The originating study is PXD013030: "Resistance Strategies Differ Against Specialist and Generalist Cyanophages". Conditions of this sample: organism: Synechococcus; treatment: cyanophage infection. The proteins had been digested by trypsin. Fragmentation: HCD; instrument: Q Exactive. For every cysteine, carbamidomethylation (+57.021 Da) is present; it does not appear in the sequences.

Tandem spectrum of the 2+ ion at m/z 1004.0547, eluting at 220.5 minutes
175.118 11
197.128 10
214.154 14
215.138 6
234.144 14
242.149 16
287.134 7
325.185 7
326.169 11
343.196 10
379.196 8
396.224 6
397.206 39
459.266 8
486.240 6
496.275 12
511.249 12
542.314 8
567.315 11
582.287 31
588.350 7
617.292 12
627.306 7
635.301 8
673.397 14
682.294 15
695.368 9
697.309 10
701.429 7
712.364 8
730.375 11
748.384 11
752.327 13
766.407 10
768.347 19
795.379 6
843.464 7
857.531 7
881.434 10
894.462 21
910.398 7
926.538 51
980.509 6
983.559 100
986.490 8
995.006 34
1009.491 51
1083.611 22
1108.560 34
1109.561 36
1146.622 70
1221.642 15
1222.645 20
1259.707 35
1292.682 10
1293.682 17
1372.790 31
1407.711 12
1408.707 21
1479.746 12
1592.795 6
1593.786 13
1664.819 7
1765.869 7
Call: GFETSILLYGPGVTLGVQR (highly likely)
PTMs: none; Elemental formula: C92H147N23O27; Calculated monoisotopic mass: 2006.0837 Da; Mass error: +5.6 ppm; Matched intensity: 34%; Observed mass: 2006.095 Da
Ion assignments: 175.12 is y1; 459.27 is y4; 617.29 is b6-H2O; 635.30 is b6; 673.40 is y6; 730.38 is b7-H2O; 748.38 is b7; 843.46 is b8-H2O; 926.54 is y9; 983.56 is y10; 1146.62 is y11; 1259.71 is y12; 1372.79 is y13